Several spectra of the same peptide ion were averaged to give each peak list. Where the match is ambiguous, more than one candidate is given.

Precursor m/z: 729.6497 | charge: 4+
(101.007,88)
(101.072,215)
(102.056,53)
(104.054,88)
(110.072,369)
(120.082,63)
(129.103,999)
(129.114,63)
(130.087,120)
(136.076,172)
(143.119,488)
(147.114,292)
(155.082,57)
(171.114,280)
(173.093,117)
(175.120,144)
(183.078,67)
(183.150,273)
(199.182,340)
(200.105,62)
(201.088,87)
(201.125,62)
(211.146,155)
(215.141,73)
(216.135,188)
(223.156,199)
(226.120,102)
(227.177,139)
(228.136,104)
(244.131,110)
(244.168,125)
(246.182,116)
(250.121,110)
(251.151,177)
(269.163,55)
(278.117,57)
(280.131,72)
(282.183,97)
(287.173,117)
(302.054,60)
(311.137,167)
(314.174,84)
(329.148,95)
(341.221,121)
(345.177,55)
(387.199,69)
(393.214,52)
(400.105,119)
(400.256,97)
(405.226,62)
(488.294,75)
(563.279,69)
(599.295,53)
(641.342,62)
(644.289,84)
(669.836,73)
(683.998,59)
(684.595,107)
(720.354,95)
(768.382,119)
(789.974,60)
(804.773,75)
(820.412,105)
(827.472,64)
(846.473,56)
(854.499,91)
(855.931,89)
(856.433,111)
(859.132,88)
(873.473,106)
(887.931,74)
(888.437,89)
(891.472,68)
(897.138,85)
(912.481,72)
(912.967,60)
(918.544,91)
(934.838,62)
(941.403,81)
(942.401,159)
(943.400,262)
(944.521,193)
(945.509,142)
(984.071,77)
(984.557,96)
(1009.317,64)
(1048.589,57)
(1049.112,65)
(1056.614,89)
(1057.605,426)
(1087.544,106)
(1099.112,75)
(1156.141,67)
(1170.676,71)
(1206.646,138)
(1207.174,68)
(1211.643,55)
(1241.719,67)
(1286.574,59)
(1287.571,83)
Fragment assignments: 175.120 (y1+) | 789.974 (y15++) | 854.499 (y16++) | 918.544 (y17++) | 984.071 (y18++) | 1048.589 (y19++) | 1099.112 (y20++) | 1156.141 (y21++) | 1206.646 (y22++) | 804.773 (y22+++) | 859.132 (y23+++) | 897.138 (y24+++) | 934.838 (y25+++) | 227.177 (b2+) | 341.221 (b3+) | 820.412 (b7+) | 199.182 (a2+) | 101.072 (Q immonium) | 102.056 (E immonium) | 104.054 (M immonium) | 129.114 (R immonium) | 136.076 (Y immonium) | 984.557 (y18++ iso1)
Putative IDs:
* ILNYTNTEMKEAIAQRKPLVTTAGPR 0.99
Modified residues: none | Backbone bonds with an ion: 12 of 25 | Order not shown by the fragments: A12-P25

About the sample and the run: Sample species: Escherichia coli. Which fragmentation method? HCD.